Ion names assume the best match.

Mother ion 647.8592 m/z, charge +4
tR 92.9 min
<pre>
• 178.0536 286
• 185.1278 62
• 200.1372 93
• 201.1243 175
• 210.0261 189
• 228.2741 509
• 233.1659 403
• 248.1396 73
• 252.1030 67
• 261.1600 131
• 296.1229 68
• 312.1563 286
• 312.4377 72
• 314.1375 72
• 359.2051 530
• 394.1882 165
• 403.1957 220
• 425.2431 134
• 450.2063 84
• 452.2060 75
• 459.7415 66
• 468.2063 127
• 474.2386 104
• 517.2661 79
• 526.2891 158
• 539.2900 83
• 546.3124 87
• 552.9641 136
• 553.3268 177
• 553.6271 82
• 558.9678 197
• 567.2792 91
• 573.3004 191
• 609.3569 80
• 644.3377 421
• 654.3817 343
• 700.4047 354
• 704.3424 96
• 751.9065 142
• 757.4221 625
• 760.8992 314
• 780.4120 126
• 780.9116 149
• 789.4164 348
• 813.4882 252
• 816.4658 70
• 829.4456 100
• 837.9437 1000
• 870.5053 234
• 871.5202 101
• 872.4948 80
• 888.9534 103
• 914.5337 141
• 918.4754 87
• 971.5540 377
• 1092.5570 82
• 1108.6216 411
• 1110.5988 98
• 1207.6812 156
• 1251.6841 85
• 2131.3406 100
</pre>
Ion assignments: 359.2051 y3 +SPR, 573.3004 y5 +VD, 644.3377 y6 +A, 757.4221 y7 +L, 870.5053 y8 +I, 971.5540 y9 +T, 1108.6216 y10 +H, 1207.6812 y11 +V, 789.4164 y15++, 837.9437 y16++ +P, 558.9678 y16+++, 261.1600 b2 +FI, 700.4047 b6, 813.4882 b7 +L, 914.5337 b8 +T, 751.9065 y14-H2O++, 780.4120 y15-H2O++, 780.9116 y15-NH3++, 233.1659 a2, 185.1278 internal-LA, 296.1229 internal-PSE-H2O, 312.1563 internal-PVD, 314.1375 internal-PSE, 425.2431 internal-PVDL, 468.2063 internal-PGPSE, 526.2891 internal-PVDLT, 567.2792 internal-PGPSEV
Best hit: FIKPVDLTPGPSEVHTILAVDSPR - 0.99
Elemental formula: C118H190N30O35
Monoisotopic mass: 2587.4010 Da
Error: +2.6 ppm
Explained intensity: 61%
From protein: Venom dipeptidyl peptidase 4 (DBV15_05223, A0A4S2KLZ2)
Position in protein: 347-370
Residues the ladder does not order: F1-I2, K3-D6, G10-E13, V20-D21, S22-R24

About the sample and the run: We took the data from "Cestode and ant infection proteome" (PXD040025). Derived from Temnothorax nylanderi. Cleaved with trypsin. Precursors were fragmented using HCD; instrument: Q Exactive HF.